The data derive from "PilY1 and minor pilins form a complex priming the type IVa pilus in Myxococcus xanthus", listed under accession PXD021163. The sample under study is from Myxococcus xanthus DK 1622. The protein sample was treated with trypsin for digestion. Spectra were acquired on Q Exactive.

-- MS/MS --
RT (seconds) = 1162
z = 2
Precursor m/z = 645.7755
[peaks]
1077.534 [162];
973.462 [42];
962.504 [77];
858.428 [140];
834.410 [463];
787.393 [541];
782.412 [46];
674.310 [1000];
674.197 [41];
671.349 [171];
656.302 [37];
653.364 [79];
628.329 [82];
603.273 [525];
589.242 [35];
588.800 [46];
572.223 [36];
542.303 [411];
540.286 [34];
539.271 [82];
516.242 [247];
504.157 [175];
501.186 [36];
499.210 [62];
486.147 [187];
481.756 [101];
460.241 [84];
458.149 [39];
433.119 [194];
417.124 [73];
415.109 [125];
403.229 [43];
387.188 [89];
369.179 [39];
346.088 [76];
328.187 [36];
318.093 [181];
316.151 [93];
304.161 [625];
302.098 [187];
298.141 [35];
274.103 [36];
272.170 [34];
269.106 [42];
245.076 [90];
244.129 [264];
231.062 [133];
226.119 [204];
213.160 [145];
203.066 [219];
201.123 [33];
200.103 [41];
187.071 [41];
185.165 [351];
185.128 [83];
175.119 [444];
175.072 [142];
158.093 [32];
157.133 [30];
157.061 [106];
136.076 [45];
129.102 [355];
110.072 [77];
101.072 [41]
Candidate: SDDDALASPDER, 99%
Molecular formula: C50H79N15O25
Error: -0.5 ppm
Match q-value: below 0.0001
Protein match: Protein kinase domain protein (MXAN_2077, Q1DAL7)
Protein positions: 672-683
Order not fixed by the main ion series: S1-D2, P9-D10
Assignments: internal-AL-CO 157.13, y1-NH3 158.09, a2 175.07, y1 175.12, internal-AL 185.13, internal-DA 187.07, b2 203.07, internal-DD 231.06, internal-DE 245.08, internal-DDA 302.10, y2 304.16, b3 318.09, internal-DDD 346.09, b4-H2O 415.11, internal-DDDA 417.12, b4 433.12, b5-H2O 486.15, y4-NH3 499.21, b5 504.16, y4 516.24, y5 603.27, y6-H2O 656.30, y6 674.31, y7 787.39, y8 858.43, y9 973.46